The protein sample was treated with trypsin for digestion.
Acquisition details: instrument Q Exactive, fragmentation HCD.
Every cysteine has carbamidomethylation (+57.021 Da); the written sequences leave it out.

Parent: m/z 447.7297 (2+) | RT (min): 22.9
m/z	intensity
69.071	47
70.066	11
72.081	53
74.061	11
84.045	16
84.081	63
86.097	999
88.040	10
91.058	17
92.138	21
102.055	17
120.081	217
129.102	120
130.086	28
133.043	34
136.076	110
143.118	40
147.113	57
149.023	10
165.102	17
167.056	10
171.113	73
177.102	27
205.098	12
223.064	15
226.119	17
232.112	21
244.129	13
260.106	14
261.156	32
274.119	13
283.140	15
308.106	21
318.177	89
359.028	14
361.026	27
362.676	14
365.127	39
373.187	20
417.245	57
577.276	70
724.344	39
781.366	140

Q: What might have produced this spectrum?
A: IGFCVGNK
P(correct): 0.99

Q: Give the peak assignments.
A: imm(L/I) at 86.097; imm(F) at 120.081; y7 at 781.366; y1-H2O at 129.102; b3 at 318.177; b2 at 171.113; b5 at 577.276; imm(K-NH3) at 84.081; y4 at 417.245; y1 at 147.113; imm(V) at 72.081; a2 at 143.118; internal GFC at 365.127; y6 at 724.344; imm(C(cam)) at 133.043; y2 at 261.156; y1-NH3 at 130.086; internal GF-CO at 177.102; internal CV-CO at 232.112; internal FC at 308.106; y6(2+) at 362.676; internal CV at 260.106; y2-NH3 at 244.129; internal GF at 205.098

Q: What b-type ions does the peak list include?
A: b2, b3 and b5.